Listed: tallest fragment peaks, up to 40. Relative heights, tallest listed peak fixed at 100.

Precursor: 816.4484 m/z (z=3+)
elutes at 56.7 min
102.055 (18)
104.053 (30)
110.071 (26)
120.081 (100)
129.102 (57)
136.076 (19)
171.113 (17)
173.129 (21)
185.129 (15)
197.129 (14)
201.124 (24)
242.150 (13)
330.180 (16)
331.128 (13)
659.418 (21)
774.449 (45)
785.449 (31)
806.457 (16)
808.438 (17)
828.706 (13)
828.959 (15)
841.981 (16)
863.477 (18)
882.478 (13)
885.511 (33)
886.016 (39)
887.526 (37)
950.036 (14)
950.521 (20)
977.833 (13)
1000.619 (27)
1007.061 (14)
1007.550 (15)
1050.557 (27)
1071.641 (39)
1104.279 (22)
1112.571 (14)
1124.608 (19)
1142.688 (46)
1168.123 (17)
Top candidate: LSFSNEGITENIAALIDSVVKAR
Probability correct: 50%
Next best: LSFSNESIAENIAALIDSVVKAR (confidence 40%)
The evidence is split between these peptides.
Ion assignments (best match):
- Imm-E, 102.055
- Imm-F, 120.081
- internal GI, 171.113
- a2, 173.129
- internal IA, 185.129
- b2, 201.124
- b3-H2O, 330.180
- internal SNE, 331.128
- y6, 659.418
- y7, 774.449
- y17(2+), 885.511
- y17(2+) iso1, 886.016
- y8, 887.526
- y18(2+), 950.036
- y9, 1000.619
- y19(2+), 1007.061
- y20(2+), 1050.557
- y10, 1071.641
- y11, 1142.688

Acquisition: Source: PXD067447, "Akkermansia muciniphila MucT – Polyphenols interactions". The material is from Akkermansia muciniphila ATCC BAA-835. Conditions of this sample: strain: MucT (ATCC BAA-835); material: cells; medium: basal medium; treatment: vehicle control; time: 12 h. Proteins were subjected to digestion with trypsin. Instrument: Orbitrap Exploris 480 (fragmentation by HCD).